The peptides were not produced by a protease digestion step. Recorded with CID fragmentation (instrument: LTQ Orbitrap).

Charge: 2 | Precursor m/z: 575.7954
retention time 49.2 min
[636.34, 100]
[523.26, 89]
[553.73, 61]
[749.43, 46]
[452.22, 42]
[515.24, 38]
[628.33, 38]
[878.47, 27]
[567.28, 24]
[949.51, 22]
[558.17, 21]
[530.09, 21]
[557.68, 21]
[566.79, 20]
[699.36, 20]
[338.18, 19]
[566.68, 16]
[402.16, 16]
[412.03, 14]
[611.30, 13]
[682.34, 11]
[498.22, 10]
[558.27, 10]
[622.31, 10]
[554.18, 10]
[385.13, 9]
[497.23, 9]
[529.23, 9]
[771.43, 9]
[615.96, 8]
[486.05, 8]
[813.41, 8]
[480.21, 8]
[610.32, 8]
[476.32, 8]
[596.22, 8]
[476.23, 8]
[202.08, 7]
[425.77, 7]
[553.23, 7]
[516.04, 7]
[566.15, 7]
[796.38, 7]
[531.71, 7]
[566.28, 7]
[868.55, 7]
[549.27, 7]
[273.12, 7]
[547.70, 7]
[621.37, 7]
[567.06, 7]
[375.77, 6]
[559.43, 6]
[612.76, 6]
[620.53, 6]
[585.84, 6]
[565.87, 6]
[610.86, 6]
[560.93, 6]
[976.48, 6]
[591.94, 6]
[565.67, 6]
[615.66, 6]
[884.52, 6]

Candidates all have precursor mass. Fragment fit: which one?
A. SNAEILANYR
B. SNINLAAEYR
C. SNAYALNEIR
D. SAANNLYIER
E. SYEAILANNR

(A)
In terms of matched b and y ions, the counts are 15 for A, 5 for B, 5 for C, 1 for D and 2 for E.

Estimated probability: 99%
Fragment annotation: y2 = 338.18; y3 = 452.22; y4 = 523.26; y5 = 636.34; y6 = 749.43; y7 = 878.47; y8 = 949.51; b2 = 202.08; b3 = 273.12; b4 = 402.16; b5 = 515.24; b6 = 628.33; b7 = 699.36; b8 = 813.41; b9 = 976.48; b4-NH3 = 385.13; b5-H2O = 497.23; b5-NH3 = 498.22; b6-H2O = 610.32; b6-NH3 = 611.30; b7-NH3 = 682.34; b8-NH3 = 796.38; precursor-H2O²⁺ = 566.79; precursor-NH3²⁺ = 567.28